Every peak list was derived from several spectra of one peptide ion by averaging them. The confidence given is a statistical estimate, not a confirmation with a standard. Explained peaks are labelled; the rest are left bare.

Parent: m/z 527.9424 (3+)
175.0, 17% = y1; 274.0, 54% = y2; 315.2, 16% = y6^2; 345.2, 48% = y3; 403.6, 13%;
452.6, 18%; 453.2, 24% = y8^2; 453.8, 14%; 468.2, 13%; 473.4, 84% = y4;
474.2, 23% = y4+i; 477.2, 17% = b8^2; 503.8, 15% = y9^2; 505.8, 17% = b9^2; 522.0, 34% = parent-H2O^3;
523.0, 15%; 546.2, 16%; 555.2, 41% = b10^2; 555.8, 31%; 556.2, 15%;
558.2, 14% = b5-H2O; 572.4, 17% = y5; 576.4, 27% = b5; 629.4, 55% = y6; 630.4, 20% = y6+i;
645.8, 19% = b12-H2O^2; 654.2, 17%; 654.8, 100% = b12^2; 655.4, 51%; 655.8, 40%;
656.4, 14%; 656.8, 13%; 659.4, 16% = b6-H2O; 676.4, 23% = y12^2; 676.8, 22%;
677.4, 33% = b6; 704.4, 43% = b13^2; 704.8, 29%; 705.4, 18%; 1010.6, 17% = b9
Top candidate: MVMTLTFEGVQAVR
Certainty: near certain
Modifications: none
Monoisotopic mass: 1580.8055 Da

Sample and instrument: Organism: Danio rerio. How were the ions fragmented? By CID. Fragment tolerance: 0.5 m/z.